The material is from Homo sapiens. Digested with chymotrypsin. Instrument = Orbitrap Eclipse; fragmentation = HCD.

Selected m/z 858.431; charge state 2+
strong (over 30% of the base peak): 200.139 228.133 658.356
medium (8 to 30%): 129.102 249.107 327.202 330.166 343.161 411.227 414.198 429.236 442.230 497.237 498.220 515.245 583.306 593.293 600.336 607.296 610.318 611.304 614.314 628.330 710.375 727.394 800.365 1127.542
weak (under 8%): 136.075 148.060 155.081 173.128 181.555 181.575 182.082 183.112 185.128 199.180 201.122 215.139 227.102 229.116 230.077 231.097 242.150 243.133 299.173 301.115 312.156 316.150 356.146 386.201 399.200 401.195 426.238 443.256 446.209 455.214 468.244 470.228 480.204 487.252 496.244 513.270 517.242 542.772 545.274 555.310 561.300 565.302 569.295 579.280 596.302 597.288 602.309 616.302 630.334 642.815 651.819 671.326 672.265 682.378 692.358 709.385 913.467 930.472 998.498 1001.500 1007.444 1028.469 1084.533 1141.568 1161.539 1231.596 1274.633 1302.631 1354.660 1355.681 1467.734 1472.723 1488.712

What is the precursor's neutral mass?
Subtract 1.00728 from the m/z and multiply the result by 2: 1714.847 Da.

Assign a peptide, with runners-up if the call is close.
NIVDIKPANMEELTE
Confidence in the match: 99%

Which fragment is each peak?
148.060: y1
200.139: a2
228.133: b2
231.097: y2-H2O
249.107: y2
327.202: b3
442.230: b4
555.310: b5
1161.539: y10
1274.633: y11
1354.660: b12
1467.734: b13
1488.712: y13

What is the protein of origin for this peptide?
Serine/threonine-protein phosphatase 2A 55 kDa regulatory subunit B alpha isoform (PPP2R2A, P63151), residues 213 to 227; number of other genes with the same peptide: 2.

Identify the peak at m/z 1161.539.
Peak at m/z 1161.539, assigned y10: the last 10 residues (KPANMEELTE), charge 1+.